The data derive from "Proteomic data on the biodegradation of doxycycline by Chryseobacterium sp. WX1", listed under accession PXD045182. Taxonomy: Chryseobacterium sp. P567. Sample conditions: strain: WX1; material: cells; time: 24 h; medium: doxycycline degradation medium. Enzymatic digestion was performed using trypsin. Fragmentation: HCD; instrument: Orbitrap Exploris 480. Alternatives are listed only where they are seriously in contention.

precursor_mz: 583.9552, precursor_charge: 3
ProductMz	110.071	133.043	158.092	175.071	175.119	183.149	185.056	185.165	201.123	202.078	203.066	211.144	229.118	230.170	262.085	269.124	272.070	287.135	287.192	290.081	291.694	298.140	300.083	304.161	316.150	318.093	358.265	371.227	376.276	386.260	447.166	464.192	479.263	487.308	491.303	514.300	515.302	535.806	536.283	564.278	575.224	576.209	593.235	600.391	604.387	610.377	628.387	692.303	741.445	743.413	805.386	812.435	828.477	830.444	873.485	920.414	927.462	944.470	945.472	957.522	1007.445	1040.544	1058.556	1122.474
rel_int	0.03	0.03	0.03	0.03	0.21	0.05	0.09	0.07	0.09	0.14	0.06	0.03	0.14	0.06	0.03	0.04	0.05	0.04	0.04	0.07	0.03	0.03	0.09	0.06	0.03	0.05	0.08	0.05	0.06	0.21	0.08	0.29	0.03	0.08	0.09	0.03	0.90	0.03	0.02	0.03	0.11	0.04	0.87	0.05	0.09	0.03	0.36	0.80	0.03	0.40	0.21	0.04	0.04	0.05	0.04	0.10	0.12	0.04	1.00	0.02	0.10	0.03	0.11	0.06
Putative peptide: [TMT6plex]-GVEIDSDLVEC[Carbamidomethyl]ER
Confidence: almost certain, 99%
Modifications: a TMT 6/10/11-plex tag on the N-terminus and carbamidomethylation on C11
Chemical formula: C69[13C]4H121N18[15N]O28S
Mass error: -0.9 ppm
Matched intensity: 88%
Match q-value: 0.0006
Matched peaks: y(1) at 175.12, y(2) at 304.16, y(3) at 464.19, y(4) at 593.24, y(5) at 692.30, y(6) at 805.39, y(7) at 920.41, y(8) at 1007.45, y(9) at 1122.47, b(1) at 287.19, b(2) at 386.26, b(3) at 515.30, b(4) at 628.39, b(5) at 743.41, b(6) at 830.44, b(7) at 945.47, b(8) at 1058.56, y(1)-NH3 at 158.09, y(2)-NH3 at 287.14, y(3)-NH3 at 447.17, y(4)-H2O at 575.22, y(4)-NH3 at 576.21, b(4)-H2O at 610.38, b(6)-H2O at 812.44, b(7)-H2O at 927.46, b(8)-H2O at 1040.54, a(2) at 358.27, a(3) at 487.31, a(4) at 600.39, int(DS-CO) at 175.07, int(DS-H2O) at 185.06, int(VE-CO) at 201.12, int(DS) at 203.07, int(VE) at 229.12, int(EC[Carbamidomethyl]-CO) at 262.09, int(EC[Carbamidomethyl]-H2O) at 272.07, int(EC[Carbamidomethyl]) at 290.08, int(IDS-H2O) at 298.14, int(DSD-H2O) at 300.08, int(IDS) at 316.15, int(DSD) at 318.09, immonium C(cam) at 133.04, whole tag at 230.17